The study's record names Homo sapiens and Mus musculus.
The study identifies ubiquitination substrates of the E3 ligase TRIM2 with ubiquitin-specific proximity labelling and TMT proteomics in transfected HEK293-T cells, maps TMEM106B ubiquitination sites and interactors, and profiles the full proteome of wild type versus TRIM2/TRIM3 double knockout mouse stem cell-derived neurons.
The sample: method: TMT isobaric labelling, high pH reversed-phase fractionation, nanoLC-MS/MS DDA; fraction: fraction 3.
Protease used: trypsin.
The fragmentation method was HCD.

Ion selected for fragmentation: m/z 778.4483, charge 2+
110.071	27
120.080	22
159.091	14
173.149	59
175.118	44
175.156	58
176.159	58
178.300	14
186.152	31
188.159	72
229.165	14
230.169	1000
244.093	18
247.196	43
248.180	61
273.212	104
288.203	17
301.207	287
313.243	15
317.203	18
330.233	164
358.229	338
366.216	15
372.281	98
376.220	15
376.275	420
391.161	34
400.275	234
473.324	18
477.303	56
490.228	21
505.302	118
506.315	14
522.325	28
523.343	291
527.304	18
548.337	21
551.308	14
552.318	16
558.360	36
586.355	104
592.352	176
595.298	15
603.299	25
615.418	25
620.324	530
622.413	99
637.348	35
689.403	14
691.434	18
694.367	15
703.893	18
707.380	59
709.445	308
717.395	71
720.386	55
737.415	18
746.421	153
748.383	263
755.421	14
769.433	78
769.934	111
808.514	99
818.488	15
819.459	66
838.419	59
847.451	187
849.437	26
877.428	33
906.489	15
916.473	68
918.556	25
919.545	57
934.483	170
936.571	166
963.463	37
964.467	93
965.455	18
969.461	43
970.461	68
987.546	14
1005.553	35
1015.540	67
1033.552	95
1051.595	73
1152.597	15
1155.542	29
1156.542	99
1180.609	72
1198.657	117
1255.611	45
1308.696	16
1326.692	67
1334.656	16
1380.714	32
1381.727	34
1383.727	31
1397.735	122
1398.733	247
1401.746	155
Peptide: (tmt)-QFDQVSVFK(tmt)
Conf.: confident, 99%
Modifications: a TMT 6/10/11-plex tag on the N-terminus and a TMT 6/10/11-plex tag on K9 | Elemental formula: C67[13C]8H116N14[15N]2O19 | Calculated mass: 1554.8812 Da | Precursor error: +0.6 ppm | Matched intensity: 59% | Backbone bonds with an ion: 8 of 8 | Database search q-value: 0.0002 | Order taken from the database: none
Labelled peaks: 120.08 = imm(F) | 230.17 = tag ion | 244.09 = internal-DQ | 330.23 = a1 | 358.23 = b1 | 376.28 = y1 | 391.16 = internal-FDQ | 477.30 = a2 | 490.23 = internal-FDQV | 505.30 = b2 | 506.32 = y2-NH3 | 523.34 = y2 | 603.30 = b3-NH3 | 620.32 = b3 | 622.41 = y3 | 691.43 = y4-H2O | 709.45 = y4 | 720.39 = a4 | 748.38 = b4 | 769.93 = parent-NH3++ | 808.51 = y5 | 819.46 = a5 | 847.45 = b5 | 906.49 = a6 | 916.47 = b6-H2O | 918.56 = y6-H2O | 919.55 = y6-NH3 | 934.48 = b6 | 936.57 = y6 | 1005.55 = a7 | 1015.54 = b7-H2O | 1033.55 = b7 | 1051.60 = y7 | 1198.66 = y8
Looks chimeric with: (tmt)-AVWMMDSEK(tmt)/2 at m/z 777.91, with 400.28 = b2 | 586.36 = b3 | 592.35 = y3 | 707.38 = y4 | 717.40 = b4 | 838.42 = y5 | 963.46 = b6 | 969.46 = y6 | 1155.54 = y7